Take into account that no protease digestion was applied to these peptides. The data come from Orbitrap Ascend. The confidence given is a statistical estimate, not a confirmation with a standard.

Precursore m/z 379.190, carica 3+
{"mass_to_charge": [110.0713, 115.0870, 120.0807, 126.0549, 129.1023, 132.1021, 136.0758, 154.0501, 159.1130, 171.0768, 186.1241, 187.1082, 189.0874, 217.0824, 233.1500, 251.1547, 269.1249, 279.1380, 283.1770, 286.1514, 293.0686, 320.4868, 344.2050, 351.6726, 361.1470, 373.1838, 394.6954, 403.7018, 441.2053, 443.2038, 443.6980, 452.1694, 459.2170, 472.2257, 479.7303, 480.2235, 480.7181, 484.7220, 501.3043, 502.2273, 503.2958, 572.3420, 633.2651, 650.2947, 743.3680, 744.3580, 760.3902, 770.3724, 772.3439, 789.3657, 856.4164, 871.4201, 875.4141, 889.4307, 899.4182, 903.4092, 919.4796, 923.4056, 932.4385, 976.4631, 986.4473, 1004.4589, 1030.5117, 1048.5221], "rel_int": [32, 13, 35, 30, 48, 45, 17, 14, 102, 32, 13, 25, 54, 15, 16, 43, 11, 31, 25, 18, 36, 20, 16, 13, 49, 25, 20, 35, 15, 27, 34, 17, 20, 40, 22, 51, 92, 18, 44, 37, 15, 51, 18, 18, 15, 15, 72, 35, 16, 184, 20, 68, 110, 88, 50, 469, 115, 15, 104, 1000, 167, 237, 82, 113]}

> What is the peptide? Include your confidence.
SEREMRNTL - 99%

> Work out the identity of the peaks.
976.4631  a8
903.4092  b7
1004.4589  b8
789.3657  b6
986.4473  b8-18
919.4796  y7
1048.5221  y8
875.4141  a7
1030.5117  y8-18
189.0874  a2
132.1021  y1
502.2273  b4
443.6980  b7-17^2+
443.2038  b7-18^2+
373.1838  b3
633.2651  b5
233.1500  y2
772.3439  b6-17
217.0824  b2
503.2958  y4

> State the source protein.
Structural maintenance of chromosomes protein 4 (SMC4, Q9NTJ3), residues 810 to 818.

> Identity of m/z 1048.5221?
m/z 1048.5221: y8, the last 8 residues (EREMRNTL), charge 1+.

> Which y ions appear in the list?
y1, y2, y4, y7 and y8.